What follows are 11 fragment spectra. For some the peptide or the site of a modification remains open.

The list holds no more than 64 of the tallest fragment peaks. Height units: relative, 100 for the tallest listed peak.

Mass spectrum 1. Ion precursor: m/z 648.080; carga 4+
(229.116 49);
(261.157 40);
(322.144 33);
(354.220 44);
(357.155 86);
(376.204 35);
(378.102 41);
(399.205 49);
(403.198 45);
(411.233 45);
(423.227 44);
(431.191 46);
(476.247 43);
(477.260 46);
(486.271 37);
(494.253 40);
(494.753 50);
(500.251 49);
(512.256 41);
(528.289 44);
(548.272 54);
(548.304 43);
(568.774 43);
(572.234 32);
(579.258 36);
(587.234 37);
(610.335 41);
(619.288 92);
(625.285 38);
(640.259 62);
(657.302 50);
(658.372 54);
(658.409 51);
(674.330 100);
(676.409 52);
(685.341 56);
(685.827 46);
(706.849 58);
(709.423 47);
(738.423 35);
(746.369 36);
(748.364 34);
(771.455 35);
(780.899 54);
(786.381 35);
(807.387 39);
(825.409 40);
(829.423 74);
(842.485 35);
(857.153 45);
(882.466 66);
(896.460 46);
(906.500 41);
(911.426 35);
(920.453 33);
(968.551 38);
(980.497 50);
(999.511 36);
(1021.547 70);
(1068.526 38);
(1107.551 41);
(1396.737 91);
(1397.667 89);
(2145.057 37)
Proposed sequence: MAATLFGEIPYSTVHEALHNFLK
Assignment confidence: uncertain
Peak assignments: 261.16 is y4²⁺; 357.16 is b4-H2O; 477.26 is y8-H2O²⁺; 486.27 is y8²⁺; 658.37 is y5; 674.33 is b7-H2O; 771.46 is y6; 842.49 is y7

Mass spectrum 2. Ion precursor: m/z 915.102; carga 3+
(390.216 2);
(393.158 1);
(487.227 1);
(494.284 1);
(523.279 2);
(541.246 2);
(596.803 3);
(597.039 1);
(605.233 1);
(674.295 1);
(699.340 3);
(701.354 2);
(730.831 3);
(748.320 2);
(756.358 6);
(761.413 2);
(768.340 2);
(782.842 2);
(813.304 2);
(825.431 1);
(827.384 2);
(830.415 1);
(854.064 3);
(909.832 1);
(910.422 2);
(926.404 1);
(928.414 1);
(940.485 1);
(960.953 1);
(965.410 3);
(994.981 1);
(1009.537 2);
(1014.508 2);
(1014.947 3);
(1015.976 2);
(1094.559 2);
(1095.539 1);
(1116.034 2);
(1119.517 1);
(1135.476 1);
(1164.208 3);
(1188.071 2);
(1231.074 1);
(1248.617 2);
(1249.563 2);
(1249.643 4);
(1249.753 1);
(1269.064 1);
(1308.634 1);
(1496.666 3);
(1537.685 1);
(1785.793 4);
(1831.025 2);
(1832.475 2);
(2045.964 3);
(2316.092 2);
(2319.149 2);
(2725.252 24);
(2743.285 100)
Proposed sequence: QGPSGSSGERGPPGPM[Oxidation]GPPGLAGPPGESGR
Assignment confidence: uncertain
Peak assignments: 487.23 is y5-H2O; 699.34 is y7; 748.32 is b16²⁺; 756.36 is y8; 768.34 is b17-NH3²⁺; 827.38 is y9; 926.40 is b10-NH3; 940.49 is y10; 1094.56 is y12; 1231.07 is y27²⁺; 1248.62 is y14; 1785.79 is b20-H2O; 2743.29 is precursor

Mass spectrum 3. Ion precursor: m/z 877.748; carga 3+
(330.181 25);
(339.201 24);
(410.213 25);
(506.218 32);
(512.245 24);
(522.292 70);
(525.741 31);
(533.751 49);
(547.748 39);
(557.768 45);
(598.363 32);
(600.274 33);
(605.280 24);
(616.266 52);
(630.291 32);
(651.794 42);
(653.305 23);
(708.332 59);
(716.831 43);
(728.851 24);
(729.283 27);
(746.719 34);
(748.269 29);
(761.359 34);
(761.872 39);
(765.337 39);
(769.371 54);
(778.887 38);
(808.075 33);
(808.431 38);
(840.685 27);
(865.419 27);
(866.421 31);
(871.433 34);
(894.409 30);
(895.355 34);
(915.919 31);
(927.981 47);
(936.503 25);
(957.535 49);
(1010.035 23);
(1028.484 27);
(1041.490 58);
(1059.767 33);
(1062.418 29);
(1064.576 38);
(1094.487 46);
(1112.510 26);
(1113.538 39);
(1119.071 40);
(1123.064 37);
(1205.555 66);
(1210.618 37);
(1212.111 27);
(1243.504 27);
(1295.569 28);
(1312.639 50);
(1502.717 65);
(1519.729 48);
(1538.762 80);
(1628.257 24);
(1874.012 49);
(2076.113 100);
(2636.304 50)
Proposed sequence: AKPAC[Carbamidomethyl]TTYNSPQLSAQEDFLFDK
Assignment confidence: probable
PTMs: carbamidomethylation on C5 | Elemental formula: C116H175N29O39S | Calculated mass: 2630.2323 Da | Intensity explained: 27% | Protein: MTOR-associated protein MEAK7 (Meak7, Q8K0P3) | Protein positions: 381-403
Peak assignments: 339.20 is PQL internal; 512.25 is y8-H2O²⁺; 522.29 is y4; 547.75 is b10²⁺; 600.27 is y10²⁺; 651.79 is b12-NH3²⁺; 708.33 is b13-NH3²⁺; 769.37 is y13²⁺; 915.92 is b17-NH3²⁺; 1041.49 is y8; 1094.49 is b10; 1112.51 is y9; 1312.64 is y11; 1502.72 is b14-NH3; 1519.73 is b14

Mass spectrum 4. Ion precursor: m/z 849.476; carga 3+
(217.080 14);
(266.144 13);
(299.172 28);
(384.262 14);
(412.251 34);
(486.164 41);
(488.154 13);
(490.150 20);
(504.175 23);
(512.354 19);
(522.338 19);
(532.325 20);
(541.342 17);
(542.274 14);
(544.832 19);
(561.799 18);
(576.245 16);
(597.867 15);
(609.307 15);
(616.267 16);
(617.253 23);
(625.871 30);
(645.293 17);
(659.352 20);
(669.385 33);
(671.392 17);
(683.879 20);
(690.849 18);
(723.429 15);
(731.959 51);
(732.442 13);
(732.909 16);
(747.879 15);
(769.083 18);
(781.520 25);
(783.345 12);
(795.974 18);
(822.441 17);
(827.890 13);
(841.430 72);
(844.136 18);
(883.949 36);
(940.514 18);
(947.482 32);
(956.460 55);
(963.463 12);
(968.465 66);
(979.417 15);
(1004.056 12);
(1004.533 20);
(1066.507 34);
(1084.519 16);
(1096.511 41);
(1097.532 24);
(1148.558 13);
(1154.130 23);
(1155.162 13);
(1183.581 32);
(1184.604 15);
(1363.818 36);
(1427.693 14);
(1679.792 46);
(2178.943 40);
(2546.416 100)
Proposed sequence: KIANLLKPDKEIVQDGDHMIIR
Assignment confidence: probable
PTMs: none | Elemental formula: C112H192N32O33S | Calculated mass: 2545.4050 Da | Intensity explained: 38% | Protein: Retinol-binding protein 1 (Rbp1, Q00915) | Protein positions: 32-53
Peak assignments: 299.17 is IAN internal; 384.26 is y3-NH3; 412.25 is IANL internal; 522.34 is b5-H2O; 532.33 is y4; 625.87 is b11²⁺; 669.39 is y5; 723.43 is b13-NH3²⁺; 731.96 is b13²⁺; 769.08 is y20³⁺; 781.52 is b7; 795.97 is b14²⁺; 841.43 is y7; 947.48 is y16²⁺; 956.46 is y8; 1004.06 is y17²⁺; 1066.51 is y9-H2O; 1084.52 is y9; 1183.58 is y10; 1363.82 is b12

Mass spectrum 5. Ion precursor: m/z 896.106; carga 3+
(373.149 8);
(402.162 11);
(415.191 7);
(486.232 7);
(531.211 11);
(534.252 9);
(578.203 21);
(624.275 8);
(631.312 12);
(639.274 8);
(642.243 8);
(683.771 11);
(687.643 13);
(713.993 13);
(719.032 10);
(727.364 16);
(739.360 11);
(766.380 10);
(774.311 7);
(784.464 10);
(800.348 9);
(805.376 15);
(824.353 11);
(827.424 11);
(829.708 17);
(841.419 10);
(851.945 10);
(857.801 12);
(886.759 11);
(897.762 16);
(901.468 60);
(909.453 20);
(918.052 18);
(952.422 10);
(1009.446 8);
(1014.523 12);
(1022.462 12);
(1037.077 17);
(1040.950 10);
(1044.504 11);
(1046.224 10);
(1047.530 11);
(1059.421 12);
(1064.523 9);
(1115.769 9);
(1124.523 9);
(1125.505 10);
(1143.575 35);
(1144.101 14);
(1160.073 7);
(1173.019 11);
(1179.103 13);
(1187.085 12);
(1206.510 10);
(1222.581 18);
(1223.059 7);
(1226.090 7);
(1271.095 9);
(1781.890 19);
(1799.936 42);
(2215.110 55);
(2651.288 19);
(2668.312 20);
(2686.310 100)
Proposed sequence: QDSAAWDLPQQAHQPTEPEPVTIK
Assignment confidence: probable
PTMs: none | Elemental formula: C118H180N32O40 | Calculated mass: 2685.3035 Da | Intensity explained: 21% | Protein: Matrilin-2 (Matn2, O08746) | Protein positions: 845-868
Peak assignments: 402.16 is b4; 642.24 is b6-NH3; 774.31 is b7; 851.95 is y15²⁺; 952.42 is b17²⁺; 1014.52 is y18²⁺; 1799.94 is y16; 2686.31 is precursor

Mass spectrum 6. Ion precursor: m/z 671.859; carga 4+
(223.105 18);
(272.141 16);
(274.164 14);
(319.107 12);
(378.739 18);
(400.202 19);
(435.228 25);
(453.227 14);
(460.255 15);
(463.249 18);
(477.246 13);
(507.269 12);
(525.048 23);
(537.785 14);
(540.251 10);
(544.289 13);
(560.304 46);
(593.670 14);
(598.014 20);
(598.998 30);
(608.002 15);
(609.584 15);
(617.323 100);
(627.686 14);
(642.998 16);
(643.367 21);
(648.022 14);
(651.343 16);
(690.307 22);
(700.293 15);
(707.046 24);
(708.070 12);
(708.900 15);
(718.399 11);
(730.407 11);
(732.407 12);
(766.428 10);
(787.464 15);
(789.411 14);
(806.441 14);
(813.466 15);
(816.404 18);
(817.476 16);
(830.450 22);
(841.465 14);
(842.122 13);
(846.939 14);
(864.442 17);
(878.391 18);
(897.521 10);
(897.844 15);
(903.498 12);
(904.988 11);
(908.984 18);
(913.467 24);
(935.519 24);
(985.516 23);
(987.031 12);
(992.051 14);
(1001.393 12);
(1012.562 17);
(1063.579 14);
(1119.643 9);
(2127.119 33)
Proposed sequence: YSALMHLLTTHQKPSIFVGPTGTGK
Assignment confidence: probable
PTMs: none | Elemental formula: C122H194N32O34S | Calculated mass: 2683.4156 Da | Intensity explained: 28%
Peak assignments: 223.11 is a2; 272.14 is y6-NH3²⁺; 435.23 is b4; 453.23 is ALMH internal; 463.25 is y5; 560.30 is y6; 608.00 is b16³⁺; 617.32 is y7; 707.05 is y20³⁺; 708.90 is y14²⁺; 816.40 is b7; 1063.58 is y11

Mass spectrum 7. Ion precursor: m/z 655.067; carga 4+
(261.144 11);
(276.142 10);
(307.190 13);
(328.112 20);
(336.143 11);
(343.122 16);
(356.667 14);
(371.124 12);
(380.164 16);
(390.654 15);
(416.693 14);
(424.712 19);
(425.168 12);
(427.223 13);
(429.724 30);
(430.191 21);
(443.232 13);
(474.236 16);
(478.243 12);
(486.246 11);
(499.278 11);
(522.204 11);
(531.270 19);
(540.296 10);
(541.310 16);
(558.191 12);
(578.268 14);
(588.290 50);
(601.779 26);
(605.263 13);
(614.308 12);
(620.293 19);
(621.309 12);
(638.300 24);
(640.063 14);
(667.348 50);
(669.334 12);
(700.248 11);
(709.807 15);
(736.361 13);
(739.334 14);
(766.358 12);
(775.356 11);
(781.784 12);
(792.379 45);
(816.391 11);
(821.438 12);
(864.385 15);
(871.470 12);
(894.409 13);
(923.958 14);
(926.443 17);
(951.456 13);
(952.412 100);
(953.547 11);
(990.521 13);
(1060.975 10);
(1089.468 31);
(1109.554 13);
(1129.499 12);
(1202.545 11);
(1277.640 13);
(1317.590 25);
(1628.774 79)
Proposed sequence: HVWSQHTLPITDLHC[Carbamidomethyl]GFGGPMAR
Assignment confidence: secure
PTMs: carbamidomethylation on C15 | Elemental formula: C116H173N35O31S2 | Calculated mass: 2616.2478 Da | Intensity explained: 42% | Protein: WD repeat-containing protein 18 (Wdr18, Q4VBE8) | Protein positions: 166-188
Peak assignments: 430.19 is b7-NH3²⁺; 486.25 is b8-H2O²⁺; 531.27 is y5; 588.29 is y6; 601.78 is y11²⁺; 620.29 is b5-H2O; 638.30 is b5; 709.81 is y13²⁺; 766.36 is y14²⁺; 775.36 is b6; 792.38 is y8; 952.41 is y9; 1089.47 is y10; 1202.55 is y11; 1317.59 is y12; 1628.77 is y15

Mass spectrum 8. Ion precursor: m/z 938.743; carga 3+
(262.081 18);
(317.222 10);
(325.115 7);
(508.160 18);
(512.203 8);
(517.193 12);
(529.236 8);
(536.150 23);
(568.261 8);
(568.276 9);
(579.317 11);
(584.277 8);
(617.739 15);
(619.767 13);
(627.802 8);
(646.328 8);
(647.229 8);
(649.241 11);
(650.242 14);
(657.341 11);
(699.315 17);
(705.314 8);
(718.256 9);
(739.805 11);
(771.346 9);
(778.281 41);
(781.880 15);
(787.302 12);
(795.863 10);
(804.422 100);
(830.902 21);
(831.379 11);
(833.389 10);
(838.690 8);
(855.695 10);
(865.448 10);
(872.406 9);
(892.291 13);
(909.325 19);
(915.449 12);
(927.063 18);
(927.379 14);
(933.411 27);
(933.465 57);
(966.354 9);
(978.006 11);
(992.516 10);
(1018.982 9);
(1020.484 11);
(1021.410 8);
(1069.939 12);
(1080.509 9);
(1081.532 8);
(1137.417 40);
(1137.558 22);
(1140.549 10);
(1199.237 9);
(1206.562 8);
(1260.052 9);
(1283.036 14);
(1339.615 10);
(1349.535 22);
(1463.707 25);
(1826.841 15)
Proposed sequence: NM[Oxidation]NC[Carbamidomethyl]IEMGGNPLENSGFEPGAFDGLK
Assignment confidence: probable
PTMs: oxidation on M2 and carbamidomethylation on C4 | Elemental formula: C118H180N32O42S3 | Calculated mass: 2813.2095 Da | Intensity explained: 47% | Protein: Biglycan (Bgn, P28653) | Protein positions: 185-210
Peak assignments: 262.08 is b2; 317.22 is y3; 508.16 is a4; 536.15 is b4; 579.32 is y5; 649.24 is b5; 778.28 is b6; 781.88 is y15-H2O²⁺; 804.42 is y8; 830.90 is y16-NH3²⁺; 892.29 is b7-NH3; 909.33 is b7; 915.45 is y9-H2O; 933.47 is y9; 966.35 is b8; 1018.98 is y20²⁺; 1137.42 is b10; 1137.56 is y11; 1206.56 is y12-H2O

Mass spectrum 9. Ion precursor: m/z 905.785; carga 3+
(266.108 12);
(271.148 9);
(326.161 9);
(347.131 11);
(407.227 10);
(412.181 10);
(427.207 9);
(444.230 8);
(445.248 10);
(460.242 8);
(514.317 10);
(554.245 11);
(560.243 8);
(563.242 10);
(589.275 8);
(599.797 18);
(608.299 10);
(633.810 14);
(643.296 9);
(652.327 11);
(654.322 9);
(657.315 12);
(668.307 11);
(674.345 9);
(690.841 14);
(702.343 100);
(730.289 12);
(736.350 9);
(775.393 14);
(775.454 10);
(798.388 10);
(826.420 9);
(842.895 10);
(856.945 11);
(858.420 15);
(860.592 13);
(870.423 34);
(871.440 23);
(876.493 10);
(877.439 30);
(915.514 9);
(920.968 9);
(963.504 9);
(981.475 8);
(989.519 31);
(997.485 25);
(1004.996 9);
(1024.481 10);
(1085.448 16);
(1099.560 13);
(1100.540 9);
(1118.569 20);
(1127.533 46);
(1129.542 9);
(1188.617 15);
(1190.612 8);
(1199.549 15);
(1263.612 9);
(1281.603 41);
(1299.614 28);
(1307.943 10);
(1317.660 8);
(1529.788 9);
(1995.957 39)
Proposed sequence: FPLSEGAPAQEATVEAQLTSVEESPK
Assignment confidence: probable
PTMs: none | Elemental formula: C118H187N29O44 | Calculated mass: 2714.3287 Da | Intensity explained: 44% | Protein: Fibrous sheath CABYR-binding protein (Fscb, A1EGX6) | Protein positions: 930-955
Peak assignments: 445.25 is b4; 460.24 is y4; 589.28 is y5; 702.34 is b7; 775.39 is y7; 858.42 is y8-H2O; 870.42 is b9; 981.48 is b10-NH3; 989.52 is y9; 1099.56 is y10-H2O; 1100.54 is y10-NH3; 1127.53 is b11; 1188.62 is y11; 1281.60 is b13-H2O; 1299.61 is b13; 1317.66 is y12; 1995.96 is y19-H2O

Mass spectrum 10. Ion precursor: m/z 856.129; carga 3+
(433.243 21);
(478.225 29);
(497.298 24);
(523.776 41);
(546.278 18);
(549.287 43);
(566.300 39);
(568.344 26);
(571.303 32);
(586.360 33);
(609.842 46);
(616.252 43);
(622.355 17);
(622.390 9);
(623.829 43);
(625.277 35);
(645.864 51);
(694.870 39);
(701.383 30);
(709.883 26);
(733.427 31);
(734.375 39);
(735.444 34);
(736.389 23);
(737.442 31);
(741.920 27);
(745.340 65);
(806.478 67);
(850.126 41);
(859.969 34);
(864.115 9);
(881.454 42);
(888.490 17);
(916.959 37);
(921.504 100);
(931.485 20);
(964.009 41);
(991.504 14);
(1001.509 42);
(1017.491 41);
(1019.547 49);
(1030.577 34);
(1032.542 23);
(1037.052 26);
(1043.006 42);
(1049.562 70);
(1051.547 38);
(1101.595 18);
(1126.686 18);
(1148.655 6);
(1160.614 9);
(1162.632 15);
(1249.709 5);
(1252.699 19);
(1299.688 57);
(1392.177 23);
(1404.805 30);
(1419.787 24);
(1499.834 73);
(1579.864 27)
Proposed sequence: KTATALFESPLSATVQDALQSFLK
Assignment confidence: probable
PTMs: none | Elemental formula: C116H188N28O37 | Calculated mass: 2565.3690 Da | Intensity explained: 42% | Protein: Regulator of microtubule dynamics protein 3 (Rmdn3, Q3UJU9) | Protein positions: 386-409
Peak assignments: 433.24 is TALF internal; 523.78 is b10²⁺; 566.30 is y10-NH3²⁺; 568.34 is b6-H2O; 586.36 is b6; 622.36 is y5; 623.83 is b12²⁺; 709.88 is b14²⁺; 733.43 is b7; 735.44 is y6; 806.48 is y7; 850.13 is precursor-H2O³⁺; 921.50 is y8; 931.49 is b9-H2O; 964.01 is b19-H2O²⁺; 1032.54 is y9-NH3; 1037.05 is b20²⁺; 1049.56 is y9; 1160.61 is y22-NH3²⁺; 1299.69 is b13-H2O; 1499.83 is b15-H2O

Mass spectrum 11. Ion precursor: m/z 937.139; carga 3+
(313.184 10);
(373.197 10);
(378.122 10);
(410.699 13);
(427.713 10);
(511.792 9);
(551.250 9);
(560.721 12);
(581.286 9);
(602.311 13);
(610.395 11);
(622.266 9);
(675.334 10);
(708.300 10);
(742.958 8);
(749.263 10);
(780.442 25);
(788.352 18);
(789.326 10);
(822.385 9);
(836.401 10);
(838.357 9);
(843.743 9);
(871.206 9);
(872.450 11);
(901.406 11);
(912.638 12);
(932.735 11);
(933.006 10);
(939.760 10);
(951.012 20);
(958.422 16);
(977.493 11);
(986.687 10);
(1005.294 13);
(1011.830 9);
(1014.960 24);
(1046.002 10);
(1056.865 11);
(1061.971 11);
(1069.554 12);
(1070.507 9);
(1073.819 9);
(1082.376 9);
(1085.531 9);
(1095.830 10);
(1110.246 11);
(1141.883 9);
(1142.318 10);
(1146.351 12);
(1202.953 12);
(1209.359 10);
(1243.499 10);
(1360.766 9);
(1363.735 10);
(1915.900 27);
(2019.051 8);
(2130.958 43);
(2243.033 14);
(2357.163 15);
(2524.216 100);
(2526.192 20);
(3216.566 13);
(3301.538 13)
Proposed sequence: SVVPALITLLQMEHNFDIMNHAC[Carbamidomethyl]R
Assignment confidence: uncertain
Peak assignments: 901.41 is y7; 958.42 is y15²⁺; 1014.96 is y16²⁺; 2243.03 is y18; 2524.22 is y21

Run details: Species of origin: Mus musculus. enzyme=trypsin. Spectra were acquired on timsTOF Pro. Processing: isotope clusters collapsed and converted to charge 1; other peaks left as measured.